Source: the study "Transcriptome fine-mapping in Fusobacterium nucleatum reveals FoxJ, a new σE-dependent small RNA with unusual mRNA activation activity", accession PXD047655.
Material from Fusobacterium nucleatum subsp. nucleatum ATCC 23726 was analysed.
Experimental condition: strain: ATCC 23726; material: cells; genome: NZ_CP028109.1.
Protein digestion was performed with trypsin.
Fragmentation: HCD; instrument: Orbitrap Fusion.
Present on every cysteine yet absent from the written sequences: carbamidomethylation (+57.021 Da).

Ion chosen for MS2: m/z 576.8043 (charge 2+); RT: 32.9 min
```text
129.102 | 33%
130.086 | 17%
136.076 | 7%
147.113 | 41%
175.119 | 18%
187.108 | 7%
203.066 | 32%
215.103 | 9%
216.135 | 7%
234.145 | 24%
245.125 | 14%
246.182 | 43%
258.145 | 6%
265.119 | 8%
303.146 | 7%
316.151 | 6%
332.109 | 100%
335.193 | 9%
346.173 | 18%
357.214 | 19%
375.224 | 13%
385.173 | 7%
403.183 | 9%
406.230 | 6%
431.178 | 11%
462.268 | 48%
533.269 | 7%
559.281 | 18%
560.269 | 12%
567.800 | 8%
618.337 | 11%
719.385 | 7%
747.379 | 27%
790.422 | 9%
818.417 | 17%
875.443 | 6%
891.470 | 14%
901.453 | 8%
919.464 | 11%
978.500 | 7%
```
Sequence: YRGIQEATSK - almost certain, 99%
Modified residues: none; Formula: C49H81N15O17; Mass error: +0.5 ppm; Intensity explained: 39%; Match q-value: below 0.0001; Protein: VacJ-like protein (HMPREF0397_2113, D5RFX8); Residues: 250-259; Precursor neutral mass: 1151.594 Da
What each peak is:
mz,ion
129.102,y(1)-H2O
130.086,y(1)-NH3
136.076,imm Y
147.113,y(1)
216.135,y(2)-H2O
234.145,y(2)
303.146,b(2)-NH3
335.193,y(3)
406.230,y(4)
567.800,parent-H2O++
618.337,b(5)
719.385,a(6)
747.379,b(6)
790.422,a(7)
818.417,b(7)
891.470,a(8)
901.453,b(8)-H2O
919.464,b(8)